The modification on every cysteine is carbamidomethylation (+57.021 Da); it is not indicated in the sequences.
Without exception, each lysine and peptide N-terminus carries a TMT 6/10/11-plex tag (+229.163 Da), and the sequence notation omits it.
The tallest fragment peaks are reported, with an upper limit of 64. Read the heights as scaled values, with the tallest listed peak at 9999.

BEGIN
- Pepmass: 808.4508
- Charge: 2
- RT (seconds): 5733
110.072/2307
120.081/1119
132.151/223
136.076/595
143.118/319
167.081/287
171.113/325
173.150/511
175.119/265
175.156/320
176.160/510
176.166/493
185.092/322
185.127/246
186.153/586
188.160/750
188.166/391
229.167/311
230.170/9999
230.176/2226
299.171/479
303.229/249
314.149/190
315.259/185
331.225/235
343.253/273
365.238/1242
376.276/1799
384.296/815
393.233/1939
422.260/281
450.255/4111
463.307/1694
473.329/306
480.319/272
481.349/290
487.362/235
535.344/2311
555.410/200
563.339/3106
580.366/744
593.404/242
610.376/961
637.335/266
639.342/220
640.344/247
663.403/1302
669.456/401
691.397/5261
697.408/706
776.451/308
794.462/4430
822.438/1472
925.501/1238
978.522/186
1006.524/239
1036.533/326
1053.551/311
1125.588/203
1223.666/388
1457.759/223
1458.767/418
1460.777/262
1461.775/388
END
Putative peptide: YGIQMPSFSK (0.99)
Calculated mass: 1614.8845 Da | Backbone bonds with an ion: 9 of 9 | Source protein: Ras GTPase-activating-like protein IQGAP2 (IQGAP2, Q13576) | Protein's organism: Homo sapiens | Precursor neutral mass: 1614.887 Da | Order taken from the database: none
Interpreted peaks:
120.081 immonium F
136.076 immonium Y
143.118 int GI-CO
167.081 int PS-H2O
171.113 int GI
185.092 int PS
230.170 cleaved tag
299.171 int GIQ
365.238 a(1)+
376.276 y(1)+
393.233 b(1)+
422.260 a(2)+
450.255 b(2)+
463.307 y(2)+
535.344 a(3)+
563.339 b(3)+
610.376 y(3)+
663.403 a(4)+
691.397 b(4)+
697.408 y(4)+
776.451 y(5)-H2O+
794.462 y(5)+
822.438 b(5)+
925.501 y(6)+
978.522 a(7)+
1006.524 b(7)+
1036.533 y(7)-NH3+
1053.551 y(7)+
1223.666 y(9)+

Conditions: The material is from Homo sapiens. The sample: run type: fraction series; material: cells; fraction: 7. Proteins were subjected to digestion with trypsin. Peptides were fragmented with HCD and the spectra were recorded on Q Exactive HF.